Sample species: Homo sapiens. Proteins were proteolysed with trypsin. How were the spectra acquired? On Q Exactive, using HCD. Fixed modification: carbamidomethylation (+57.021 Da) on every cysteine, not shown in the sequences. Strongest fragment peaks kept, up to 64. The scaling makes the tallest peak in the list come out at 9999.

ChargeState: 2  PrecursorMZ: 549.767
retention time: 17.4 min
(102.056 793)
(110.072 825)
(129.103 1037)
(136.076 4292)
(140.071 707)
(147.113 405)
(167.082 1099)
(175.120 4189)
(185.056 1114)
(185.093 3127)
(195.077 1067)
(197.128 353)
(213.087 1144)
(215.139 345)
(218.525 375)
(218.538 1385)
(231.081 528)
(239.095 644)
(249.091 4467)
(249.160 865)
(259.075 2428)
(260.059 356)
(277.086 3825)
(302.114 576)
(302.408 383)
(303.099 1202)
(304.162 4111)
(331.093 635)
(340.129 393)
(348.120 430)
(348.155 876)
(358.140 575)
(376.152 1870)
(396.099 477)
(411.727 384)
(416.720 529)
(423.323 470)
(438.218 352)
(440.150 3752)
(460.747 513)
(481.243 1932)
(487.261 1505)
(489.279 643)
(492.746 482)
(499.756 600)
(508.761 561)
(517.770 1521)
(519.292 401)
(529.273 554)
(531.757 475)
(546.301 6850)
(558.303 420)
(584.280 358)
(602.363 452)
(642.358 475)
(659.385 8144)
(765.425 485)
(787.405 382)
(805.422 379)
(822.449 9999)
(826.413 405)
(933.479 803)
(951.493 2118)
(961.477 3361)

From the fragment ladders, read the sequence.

Precursor at m/z 549.767 and 2+, hence neutral mass 1097.519 Da.

The y-ion series, read from the C-terminus, with a start of 19.018 (water plus a proton):
y1 175.120: +156.102 = R
y2 304.162: +129.042 = E
y? 546.301: +242.139 = a gap, perhaps E + L/I, or K + N
y? 659.385: +113.084 = L/I
y? 822.449: +163.064 = Y
y? 951.493: +129.044 = E
Remaining mass between the last y ion and MH+: 147.03 = M(+15.99)

b series from the N-terminal end, starting value H+ (1.007):
b2 277.086: +276.079 = a gap, perhaps E + M(+15.99)
b3 440.150: +163.064 = Y

These steps get as far as M[Oxidation]EYL{242.139}ER, leaving the gaps open. L = Leu or Ile.

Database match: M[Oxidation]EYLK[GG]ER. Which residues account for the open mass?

K[GG] accounts for the 242.139 gap (calc. 242.138).
The whole peptide comes to 1097.518 Da, against 1097.519 measured.

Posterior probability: 99%
Assigned peaks:
102.056 E immonium
136.076 Y immonium
175.120 y1
213.087 b2-CH4SO
249.091 a2
259.075 b2-H2O
277.086 b2
304.162 y2
376.152 b3-CH4SO
411.727 y5++
440.150 b3
517.770 p-CH4SO++
519.292 internal YLK[GG]
529.273 y3-NH3
546.301 y3
642.358 y4-NH3
659.385 y4
805.422 y5-NH3
822.449 y5
933.479 y6-H2O
951.493 y6